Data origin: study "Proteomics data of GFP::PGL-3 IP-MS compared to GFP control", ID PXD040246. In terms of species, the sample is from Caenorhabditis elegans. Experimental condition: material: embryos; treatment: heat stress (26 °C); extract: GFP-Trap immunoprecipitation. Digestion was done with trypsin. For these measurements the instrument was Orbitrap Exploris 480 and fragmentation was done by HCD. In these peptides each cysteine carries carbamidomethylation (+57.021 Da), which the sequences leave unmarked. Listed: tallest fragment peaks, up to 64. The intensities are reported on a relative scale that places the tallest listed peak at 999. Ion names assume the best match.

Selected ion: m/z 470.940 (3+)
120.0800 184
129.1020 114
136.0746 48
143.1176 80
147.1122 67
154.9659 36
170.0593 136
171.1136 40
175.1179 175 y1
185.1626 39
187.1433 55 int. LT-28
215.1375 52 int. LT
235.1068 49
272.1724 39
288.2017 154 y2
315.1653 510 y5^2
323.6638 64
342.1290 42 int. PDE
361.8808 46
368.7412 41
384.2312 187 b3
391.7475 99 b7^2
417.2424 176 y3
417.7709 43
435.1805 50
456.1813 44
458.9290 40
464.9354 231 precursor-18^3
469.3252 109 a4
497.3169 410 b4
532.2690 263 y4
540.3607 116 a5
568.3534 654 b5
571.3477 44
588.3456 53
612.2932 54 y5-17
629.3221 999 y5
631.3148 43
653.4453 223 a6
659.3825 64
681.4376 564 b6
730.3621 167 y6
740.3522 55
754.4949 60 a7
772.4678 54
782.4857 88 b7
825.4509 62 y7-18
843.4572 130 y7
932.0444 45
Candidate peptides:
  RLNLALTPDELR, almost certain, 99%
Chemical formula: C61H107N19O19
Explained intensity: 79%
Bonds covered: 9 of 11
Protein match: Histone acetyltransferase type B catalytic subunit (hat-1, Q21484)
Residues: 359-370
Residues the ladder does not order: R1-N3